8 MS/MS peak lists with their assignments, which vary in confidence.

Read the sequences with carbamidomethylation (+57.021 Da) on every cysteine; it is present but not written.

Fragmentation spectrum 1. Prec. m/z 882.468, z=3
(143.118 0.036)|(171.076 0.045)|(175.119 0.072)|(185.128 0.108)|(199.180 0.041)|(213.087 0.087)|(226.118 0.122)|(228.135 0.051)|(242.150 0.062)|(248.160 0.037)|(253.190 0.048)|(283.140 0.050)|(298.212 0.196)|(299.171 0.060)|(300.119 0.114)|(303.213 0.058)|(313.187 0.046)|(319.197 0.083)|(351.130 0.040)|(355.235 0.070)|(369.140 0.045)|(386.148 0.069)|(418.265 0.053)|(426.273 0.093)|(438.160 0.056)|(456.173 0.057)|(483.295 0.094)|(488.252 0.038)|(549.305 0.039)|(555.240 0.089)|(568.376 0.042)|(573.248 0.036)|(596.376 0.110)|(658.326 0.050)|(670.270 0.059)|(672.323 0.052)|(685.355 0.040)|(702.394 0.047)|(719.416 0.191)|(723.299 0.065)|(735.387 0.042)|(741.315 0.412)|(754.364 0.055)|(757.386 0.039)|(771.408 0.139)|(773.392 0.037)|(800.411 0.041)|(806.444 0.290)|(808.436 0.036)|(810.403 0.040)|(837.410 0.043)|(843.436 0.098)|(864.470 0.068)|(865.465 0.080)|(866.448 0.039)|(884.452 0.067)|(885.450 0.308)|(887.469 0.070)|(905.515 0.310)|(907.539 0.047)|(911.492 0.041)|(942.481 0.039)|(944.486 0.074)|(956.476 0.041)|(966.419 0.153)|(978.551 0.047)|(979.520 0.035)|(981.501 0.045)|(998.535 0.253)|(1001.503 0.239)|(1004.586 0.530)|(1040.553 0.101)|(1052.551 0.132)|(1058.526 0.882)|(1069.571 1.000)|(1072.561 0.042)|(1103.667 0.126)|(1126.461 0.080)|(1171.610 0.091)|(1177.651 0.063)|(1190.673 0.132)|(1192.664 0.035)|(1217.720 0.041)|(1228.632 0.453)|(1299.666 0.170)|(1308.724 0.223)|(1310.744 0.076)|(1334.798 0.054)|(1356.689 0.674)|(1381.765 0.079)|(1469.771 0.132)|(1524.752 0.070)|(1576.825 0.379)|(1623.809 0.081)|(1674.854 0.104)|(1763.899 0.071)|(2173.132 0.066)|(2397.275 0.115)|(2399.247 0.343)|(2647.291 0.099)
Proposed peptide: TGPMK(+14.02)EINLAPDSSSVVVSGLMVATK [moderate, 70%] / TGPMKE(+14.02)INLAPDSSSVVVSGLMVATK [very weak, 15%]
Positional isomers that this scan does not fully resolve.
From protein: Fibronectin (FN1, P02751) | Residues: 1853-1878 | Measured neutral mass: 2644.382 Da
Explained peaks for the leading candidate: 228.135: a3; 248.160: y2; 298.212: internal VVV; 299.171: internal NLA; 300.119: internal PDS; 319.197: y3; 418.265: y4; 549.305: y5; 573.248: internal PDSSSV; 658.326: b6; 702.394: y7-17; 719.416: y7; 771.408: b7; 806.444: y8; 885.450: b8; 905.515: y9; 981.501: b9-17; 998.535: b9; 1004.586: y10; 1052.551: b10-17; 1069.571: b10; 1190.673: y12; 1524.752: b15-18; 1576.825: y16; 1623.809: b16-18

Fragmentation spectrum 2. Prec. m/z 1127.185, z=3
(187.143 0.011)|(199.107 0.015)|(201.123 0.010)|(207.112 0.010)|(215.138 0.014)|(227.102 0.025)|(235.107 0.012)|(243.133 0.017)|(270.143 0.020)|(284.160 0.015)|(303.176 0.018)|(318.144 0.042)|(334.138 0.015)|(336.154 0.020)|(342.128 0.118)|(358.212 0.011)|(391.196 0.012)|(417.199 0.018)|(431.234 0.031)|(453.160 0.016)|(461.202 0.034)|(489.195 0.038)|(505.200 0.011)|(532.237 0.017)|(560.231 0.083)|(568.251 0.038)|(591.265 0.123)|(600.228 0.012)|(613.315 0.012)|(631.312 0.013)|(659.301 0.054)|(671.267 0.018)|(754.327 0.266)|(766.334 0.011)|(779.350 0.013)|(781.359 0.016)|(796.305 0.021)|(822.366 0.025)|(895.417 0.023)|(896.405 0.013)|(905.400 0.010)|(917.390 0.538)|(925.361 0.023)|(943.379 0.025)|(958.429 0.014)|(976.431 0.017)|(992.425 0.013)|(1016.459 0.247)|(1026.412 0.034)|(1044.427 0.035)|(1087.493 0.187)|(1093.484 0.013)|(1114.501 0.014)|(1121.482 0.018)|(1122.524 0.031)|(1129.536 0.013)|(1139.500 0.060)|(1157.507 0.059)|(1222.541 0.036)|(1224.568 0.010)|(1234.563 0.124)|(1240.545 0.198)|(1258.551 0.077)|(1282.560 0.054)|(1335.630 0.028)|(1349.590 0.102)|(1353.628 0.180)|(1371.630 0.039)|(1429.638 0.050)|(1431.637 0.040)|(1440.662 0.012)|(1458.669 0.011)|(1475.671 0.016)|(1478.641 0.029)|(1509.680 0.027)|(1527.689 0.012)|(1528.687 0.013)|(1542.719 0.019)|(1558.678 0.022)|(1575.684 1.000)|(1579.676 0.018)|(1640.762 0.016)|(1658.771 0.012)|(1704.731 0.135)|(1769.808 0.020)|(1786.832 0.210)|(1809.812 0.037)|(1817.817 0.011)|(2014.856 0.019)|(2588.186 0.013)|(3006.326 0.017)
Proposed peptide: SYQHIMKWVSDVDEVGDATSLPGCGEGASPGK selected as M+2 [weak, 55%] / LEEFSPRQAQMFQNFGGTGGSSGSSGSGSGGGRR selected as M+2 [very weak, 15%]
The fragments do not clearly separate these candidates.
Measured neutral mass: 3378.533 Da (M+2 peak)
Explained peaks for the leading candidate: 284.160: y3-17; 659.301: y14^2+; 1016.459: y11; 1129.536: y12; 1371.630: y15-17; 1431.637: b26^2+; 1817.817: b15

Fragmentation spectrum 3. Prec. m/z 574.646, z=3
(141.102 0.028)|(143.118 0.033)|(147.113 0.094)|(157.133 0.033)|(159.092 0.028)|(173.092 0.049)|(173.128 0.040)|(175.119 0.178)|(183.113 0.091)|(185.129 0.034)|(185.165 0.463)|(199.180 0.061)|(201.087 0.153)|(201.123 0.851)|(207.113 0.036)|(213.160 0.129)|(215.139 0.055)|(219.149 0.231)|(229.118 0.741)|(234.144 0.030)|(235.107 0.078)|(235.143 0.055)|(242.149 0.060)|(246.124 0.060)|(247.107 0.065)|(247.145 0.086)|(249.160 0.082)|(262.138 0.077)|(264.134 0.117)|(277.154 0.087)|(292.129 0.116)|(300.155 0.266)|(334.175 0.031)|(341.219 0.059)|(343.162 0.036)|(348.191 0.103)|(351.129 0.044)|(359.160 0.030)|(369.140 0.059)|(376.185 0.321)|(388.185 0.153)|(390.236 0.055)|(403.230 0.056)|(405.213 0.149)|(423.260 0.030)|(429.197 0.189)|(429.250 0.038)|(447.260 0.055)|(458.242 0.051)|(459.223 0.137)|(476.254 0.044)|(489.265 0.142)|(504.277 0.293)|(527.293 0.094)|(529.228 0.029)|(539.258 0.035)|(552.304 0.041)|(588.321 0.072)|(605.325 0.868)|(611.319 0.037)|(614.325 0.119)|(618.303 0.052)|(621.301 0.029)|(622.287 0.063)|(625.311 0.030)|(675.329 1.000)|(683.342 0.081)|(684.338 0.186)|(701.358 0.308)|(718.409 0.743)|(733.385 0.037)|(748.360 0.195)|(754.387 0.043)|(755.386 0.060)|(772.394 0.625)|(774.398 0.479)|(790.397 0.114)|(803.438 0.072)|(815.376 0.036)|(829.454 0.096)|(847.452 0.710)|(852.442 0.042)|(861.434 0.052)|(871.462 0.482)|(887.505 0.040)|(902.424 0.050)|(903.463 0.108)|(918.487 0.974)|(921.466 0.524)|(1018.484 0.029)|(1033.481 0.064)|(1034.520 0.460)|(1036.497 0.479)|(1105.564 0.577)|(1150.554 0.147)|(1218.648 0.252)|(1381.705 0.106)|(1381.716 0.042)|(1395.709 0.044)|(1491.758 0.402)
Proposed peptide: VIQYLAYVASSHK(+27.99)SK [strong, 90%]
Modified residues: formylation on K13 | Chemical formula: C79H124N20O23 | From protein: Myosin-9 (MYH9, P35579) | Residues: 187-201 | Measured neutral mass: 1720.916 Da | Residues the ladder does not order: V1-I2
Explained peaks: 147.113: y1; 185.165: a2; 213.160: b2; 234.144: y2; 334.175: internal AYV; 341.219: b3; 348.191: internal YLA; 390.236: y3; 405.213: internal IQY; 447.260: internal LAYV; 476.254: internal QYLA; 504.277: b4; 527.293: y4; 614.325: y5; 683.342: y6-18; 701.358: y6; 754.387: y7-18; 755.386: y13^2+; 772.394: y7; 871.462: y8; 1034.520: y9; 1105.564: y10; 1218.648: y11; 1381.716: y12; 1491.758: y13-18

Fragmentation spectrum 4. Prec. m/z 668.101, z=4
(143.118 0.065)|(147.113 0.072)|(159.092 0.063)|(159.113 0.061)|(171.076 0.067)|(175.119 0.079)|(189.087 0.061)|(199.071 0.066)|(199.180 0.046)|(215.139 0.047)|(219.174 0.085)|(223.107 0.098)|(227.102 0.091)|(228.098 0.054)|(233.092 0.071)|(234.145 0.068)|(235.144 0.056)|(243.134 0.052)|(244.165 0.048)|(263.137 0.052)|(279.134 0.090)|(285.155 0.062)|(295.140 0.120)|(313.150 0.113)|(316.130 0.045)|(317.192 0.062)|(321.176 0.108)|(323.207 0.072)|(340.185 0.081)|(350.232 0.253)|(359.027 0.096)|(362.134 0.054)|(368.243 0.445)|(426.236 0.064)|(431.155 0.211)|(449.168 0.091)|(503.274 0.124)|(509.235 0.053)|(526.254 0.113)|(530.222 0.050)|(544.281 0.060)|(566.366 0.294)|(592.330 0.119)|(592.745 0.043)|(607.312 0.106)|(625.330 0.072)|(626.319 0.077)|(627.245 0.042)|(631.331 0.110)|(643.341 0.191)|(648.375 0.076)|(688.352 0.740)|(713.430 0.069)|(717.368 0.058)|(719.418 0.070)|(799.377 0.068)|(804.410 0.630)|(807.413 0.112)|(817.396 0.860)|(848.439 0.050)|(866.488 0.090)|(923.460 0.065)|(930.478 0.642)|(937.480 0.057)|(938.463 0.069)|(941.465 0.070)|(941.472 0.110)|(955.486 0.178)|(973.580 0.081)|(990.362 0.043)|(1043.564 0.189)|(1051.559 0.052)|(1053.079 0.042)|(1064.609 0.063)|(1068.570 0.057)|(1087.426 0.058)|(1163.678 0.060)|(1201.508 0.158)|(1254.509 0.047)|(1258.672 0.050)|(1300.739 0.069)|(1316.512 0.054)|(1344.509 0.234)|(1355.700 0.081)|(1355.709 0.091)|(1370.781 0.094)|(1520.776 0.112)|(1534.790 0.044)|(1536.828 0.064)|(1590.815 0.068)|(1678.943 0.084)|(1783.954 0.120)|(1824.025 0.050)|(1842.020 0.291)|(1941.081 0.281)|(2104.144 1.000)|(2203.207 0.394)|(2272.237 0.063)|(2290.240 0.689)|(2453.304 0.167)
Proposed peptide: ESYSVYVYK(+42.01)VLKQVHPDTGISSK [weak, 50%] / ESYSVYVYKVLK(+42.01)QVHPDTGISSK [very weak, 30%]
Positional isomers that this scan does not fully resolve.
Measured neutral mass: 2668.375 Da
Explained peaks for the leading candidate: 143.118: imm K(ac); 147.113: y1; 189.087: a2; 199.071: b2-18; 234.145: y2; 321.176: y3; 362.134: b3-18; 449.168: b4-18; 592.330: y6; 804.410: y8; 923.460: y9-18; 941.472: y9; 1043.564: y18-18^2+; 1355.700: b11-18; 1678.943: y15; 1842.020: y16; 1941.081: y17; 2104.144: y18; 2203.207: y19; 2272.237: y20-18; 2290.240: y20; 2453.304: y21

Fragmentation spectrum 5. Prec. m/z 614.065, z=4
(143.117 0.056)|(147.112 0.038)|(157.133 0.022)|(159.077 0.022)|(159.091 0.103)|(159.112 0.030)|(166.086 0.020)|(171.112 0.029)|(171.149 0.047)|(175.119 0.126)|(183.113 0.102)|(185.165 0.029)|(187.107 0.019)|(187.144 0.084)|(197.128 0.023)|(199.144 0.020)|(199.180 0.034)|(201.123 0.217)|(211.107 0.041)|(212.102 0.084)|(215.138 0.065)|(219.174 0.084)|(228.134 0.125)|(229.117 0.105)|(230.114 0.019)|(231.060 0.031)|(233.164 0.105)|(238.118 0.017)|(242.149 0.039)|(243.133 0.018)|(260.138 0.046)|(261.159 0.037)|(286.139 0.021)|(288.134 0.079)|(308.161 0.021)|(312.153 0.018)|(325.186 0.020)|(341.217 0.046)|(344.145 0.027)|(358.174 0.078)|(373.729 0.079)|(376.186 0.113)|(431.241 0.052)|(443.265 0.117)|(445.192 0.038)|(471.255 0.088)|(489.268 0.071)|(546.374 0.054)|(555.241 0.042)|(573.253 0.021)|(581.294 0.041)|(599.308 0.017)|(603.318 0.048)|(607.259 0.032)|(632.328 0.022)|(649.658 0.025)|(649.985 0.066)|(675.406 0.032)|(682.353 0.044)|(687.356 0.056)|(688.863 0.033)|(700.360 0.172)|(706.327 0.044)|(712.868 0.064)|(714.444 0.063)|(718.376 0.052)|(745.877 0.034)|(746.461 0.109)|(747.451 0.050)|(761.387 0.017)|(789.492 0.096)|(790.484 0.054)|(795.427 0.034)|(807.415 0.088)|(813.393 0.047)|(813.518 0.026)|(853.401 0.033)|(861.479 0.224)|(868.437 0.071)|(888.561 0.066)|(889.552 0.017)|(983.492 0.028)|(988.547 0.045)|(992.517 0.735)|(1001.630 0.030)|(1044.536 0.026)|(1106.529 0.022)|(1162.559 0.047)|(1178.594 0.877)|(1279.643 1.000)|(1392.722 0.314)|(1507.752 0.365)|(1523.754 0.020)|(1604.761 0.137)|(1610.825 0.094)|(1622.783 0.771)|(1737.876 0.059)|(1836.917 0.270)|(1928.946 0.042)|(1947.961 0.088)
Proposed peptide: EVFIQTLDDLTWMDAETK(+14.02)KR [weak, 45%] / EVFIQTLDDLTWMDAETKK(+14.02)R [weak, 45%]
Positional isomers that this scan does not fully resolve.
From protein: Neprilysin (MME, P08473) | Residues: 449-468 | Measured neutral mass: 2452.231 Da
Explained peaks for the leading candidate: 159.091: imm W; 175.119: y1; 187.144: internal TL-28; 197.128: internal TL-18; 201.123: a2; 211.107: b2-18; 212.102: internal QT-18; 215.138: internal TL; 229.117: b2; 230.114: internal QT; 231.060: internal DD; 233.164: internal FI-28; 242.149: internal IQ; 260.138: internal TW-28; 261.159: internal FI; 288.134: internal TW; 344.145: internal LDD; 358.174: b3-18; 373.729: y6^2+; 376.186: b3; 431.241: y7^2+; 445.192: internal TLDD; 471.255: b4-18; 489.268: b4; 546.374: y4; 581.294: y9-17^2+; 675.406: y5; 700.360: b6-18; 718.376: b6; 745.877: y12-17^2+; 861.479: y7; 868.437: y14^2+; 992.517: y8; 1178.594: y9; 1279.643: y10; 1392.722: y11; 1507.752: y12; 1604.761: y13-18; 1622.783: y13; 1836.917: y15; 1947.961: y16-17

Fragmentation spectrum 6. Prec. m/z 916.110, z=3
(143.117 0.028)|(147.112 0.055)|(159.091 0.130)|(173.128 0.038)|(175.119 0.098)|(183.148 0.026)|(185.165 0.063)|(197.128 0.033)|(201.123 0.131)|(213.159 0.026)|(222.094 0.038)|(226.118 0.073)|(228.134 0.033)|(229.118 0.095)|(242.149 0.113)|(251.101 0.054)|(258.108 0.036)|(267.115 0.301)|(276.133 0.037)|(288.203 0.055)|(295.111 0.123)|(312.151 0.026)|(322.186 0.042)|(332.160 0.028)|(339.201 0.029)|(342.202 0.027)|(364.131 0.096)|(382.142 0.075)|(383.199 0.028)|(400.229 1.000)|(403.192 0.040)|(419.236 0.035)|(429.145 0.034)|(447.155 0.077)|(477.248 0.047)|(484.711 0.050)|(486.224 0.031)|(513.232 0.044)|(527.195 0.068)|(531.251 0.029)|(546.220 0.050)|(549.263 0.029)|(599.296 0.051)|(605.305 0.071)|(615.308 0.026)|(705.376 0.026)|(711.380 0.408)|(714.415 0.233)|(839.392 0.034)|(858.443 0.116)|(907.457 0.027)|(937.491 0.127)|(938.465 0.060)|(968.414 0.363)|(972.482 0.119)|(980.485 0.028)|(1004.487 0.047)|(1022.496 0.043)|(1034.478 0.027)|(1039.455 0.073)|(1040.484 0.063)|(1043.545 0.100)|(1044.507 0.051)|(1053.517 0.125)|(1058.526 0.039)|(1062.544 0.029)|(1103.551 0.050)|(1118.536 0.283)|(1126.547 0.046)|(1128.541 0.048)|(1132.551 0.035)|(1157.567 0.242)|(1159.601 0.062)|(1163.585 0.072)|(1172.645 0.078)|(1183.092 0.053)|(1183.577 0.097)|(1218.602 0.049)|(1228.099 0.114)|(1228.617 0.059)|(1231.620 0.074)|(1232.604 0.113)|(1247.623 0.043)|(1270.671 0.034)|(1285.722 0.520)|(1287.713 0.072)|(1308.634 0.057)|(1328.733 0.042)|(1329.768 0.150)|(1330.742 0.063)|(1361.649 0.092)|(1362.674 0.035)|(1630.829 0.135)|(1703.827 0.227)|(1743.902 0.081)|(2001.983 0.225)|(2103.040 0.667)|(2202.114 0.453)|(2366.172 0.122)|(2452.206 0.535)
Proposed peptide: no reliable match
Measured neutral mass: 2745.308 Da

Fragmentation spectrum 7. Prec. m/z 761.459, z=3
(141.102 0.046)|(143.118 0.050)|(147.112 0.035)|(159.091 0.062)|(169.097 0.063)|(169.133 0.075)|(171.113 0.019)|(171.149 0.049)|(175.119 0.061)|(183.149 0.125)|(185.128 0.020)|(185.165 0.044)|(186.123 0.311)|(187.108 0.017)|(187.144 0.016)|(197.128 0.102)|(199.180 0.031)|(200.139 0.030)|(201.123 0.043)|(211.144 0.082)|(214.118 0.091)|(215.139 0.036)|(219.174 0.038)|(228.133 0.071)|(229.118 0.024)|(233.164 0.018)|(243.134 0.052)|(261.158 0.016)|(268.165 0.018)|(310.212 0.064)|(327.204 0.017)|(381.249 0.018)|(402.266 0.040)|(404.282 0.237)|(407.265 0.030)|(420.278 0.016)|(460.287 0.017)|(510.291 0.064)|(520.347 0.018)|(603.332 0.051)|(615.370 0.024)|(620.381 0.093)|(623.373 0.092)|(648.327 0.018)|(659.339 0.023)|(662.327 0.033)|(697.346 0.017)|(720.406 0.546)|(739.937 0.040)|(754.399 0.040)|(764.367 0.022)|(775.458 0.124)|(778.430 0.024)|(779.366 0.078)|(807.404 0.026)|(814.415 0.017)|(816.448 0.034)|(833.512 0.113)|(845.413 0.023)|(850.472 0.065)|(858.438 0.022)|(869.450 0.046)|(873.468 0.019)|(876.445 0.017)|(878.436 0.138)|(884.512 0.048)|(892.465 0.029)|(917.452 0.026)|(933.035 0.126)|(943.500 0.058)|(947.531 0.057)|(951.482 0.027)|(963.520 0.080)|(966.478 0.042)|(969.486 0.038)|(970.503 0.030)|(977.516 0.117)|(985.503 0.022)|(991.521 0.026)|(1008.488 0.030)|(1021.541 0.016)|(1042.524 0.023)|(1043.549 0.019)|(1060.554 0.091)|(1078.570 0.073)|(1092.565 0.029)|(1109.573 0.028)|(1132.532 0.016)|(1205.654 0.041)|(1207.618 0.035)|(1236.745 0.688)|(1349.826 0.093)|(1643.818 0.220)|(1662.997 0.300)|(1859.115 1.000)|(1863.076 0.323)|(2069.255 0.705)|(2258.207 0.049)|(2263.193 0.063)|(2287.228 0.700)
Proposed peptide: NVPLPVIAELPPK(+14.02)VSVFVPPR [very weak, 35%]
Measured neutral mass: 2281.355 Da
Explained peaks: 175.119: y1; 186.123: a2; 214.118: b2; 310.212: internal VPL; 381.249: internal PVIA; 407.265: internal VPLP; 510.291: internal PVIAE; 520.347: internal PLPVI; 615.370: y5; 620.381: b6; 623.373: internal PVIAEL; 739.937: y13^2+; 775.458: y14^2+; 1236.745: y11; 1349.826: y12; 1662.997: y15; 1859.115: y17; 2069.255: y19

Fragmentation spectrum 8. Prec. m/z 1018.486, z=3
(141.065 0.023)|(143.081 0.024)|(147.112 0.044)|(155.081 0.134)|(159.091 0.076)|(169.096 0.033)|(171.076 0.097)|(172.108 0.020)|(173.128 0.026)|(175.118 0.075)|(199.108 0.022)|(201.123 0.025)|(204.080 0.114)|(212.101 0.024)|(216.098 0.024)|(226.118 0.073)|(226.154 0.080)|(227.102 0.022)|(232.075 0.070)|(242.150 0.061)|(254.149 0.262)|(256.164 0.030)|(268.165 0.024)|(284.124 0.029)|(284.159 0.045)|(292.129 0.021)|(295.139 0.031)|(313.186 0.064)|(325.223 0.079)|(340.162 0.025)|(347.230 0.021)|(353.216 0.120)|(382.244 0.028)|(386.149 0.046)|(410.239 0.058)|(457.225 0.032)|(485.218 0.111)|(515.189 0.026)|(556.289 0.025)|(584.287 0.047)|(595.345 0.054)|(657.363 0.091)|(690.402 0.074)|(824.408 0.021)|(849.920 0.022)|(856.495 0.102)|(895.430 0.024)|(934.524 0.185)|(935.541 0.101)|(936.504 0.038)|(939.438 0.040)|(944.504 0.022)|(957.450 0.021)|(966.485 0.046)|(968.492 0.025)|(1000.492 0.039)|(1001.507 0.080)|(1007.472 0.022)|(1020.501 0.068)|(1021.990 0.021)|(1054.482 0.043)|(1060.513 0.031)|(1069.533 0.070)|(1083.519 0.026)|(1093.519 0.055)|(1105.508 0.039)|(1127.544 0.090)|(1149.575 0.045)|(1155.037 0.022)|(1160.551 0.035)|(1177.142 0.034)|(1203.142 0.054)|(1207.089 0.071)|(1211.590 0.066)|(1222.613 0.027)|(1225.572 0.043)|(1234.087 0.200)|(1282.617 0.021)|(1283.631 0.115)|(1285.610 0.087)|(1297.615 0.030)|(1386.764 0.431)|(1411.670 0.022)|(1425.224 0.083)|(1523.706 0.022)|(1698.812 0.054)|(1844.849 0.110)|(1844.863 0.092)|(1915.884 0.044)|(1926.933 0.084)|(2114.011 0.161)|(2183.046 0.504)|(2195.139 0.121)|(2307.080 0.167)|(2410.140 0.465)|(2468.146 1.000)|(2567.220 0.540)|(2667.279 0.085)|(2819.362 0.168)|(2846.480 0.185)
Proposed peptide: NPQQNMNIRQHVRPEEDFPGRTPDR + a sodium ion in place of a proton (+21.982 Da) (site open) [very weak, 30%]
Measured neutral mass: 3052.436 Da
Explained peaks: 175.118: y1; 212.101: b2; 340.162: b3; 1060.513: y9; 1283.631: b21^2+; 2114.011: y17; 2410.140: b20; 2667.279: b22

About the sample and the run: Taxon: Homo sapiens. Experimental condition: material: kidney glomeruli (laser-microdissected, FFPE biopsy); clinical group: membranous nephropathy. Cleavage enzyme: trypsin. Source instrument: Q Exactive.